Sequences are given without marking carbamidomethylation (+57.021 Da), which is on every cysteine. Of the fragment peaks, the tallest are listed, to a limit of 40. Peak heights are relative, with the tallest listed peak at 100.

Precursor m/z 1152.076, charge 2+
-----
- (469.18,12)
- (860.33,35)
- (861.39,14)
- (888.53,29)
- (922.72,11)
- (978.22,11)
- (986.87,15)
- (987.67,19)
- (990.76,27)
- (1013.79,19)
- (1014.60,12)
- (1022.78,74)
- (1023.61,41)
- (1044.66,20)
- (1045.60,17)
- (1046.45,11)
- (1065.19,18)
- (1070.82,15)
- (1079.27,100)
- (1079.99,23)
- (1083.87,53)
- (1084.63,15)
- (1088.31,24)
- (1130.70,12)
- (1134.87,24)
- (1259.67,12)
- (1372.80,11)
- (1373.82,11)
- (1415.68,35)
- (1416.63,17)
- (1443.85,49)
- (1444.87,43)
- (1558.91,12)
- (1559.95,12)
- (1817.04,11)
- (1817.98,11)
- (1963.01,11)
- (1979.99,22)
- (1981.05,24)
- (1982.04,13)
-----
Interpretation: HWYEEDANTLRPLAFEALK (very high, 99%)
PTMs: none; Theoretical neutral mass: 2302.1382 Da; Explained intensity: 71%; Bond coverage: 11 of 18; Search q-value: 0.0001; Protein match: Uncharacterized protein (Tb10.70.3840, Q38BP1); Protein's organism: Trypanosoma brucei; Residues the ladder does not order: N8-L10, P12-F15, E16-A17
Fragment assignments:
888.53 y(8)
1044.66 y(9)
1372.80 y(12)
1443.85 y(13)
1558.91 y(14)
1817.04 y(16)
1979.99 y(17)
990.76 y(17)++
1083.87 y(18)++
860.33 b(6)
1259.67 b(10)
1415.68 b(11)
922.72 b(15)++
1022.78 b(17)++
1079.27 b(18)++
1963.01 y(17)-NH3
469.18 b(3)-H2O
861.39 b(6) 13C
1045.60 y(9) 13C
1373.82 y(12) 13C
1416.63 b(11) 13C
1444.87 y(13) 13C
1559.95 y(14) 13C
1817.98 y(16) 13C
1981.05 y(17) 13C

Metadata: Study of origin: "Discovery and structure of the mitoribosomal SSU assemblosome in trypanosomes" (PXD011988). The sample was obtained from Trypanosoma brucei brucei TREU927. The sample: strain: TREU927; material: affinity-purified mitoribosomal small subunit assembly intermediate. Protein cleavage by trypsin. Source instrument: LTQ Orbitrap Elite. MS2 resolution: low (0.5 m/z tolerance).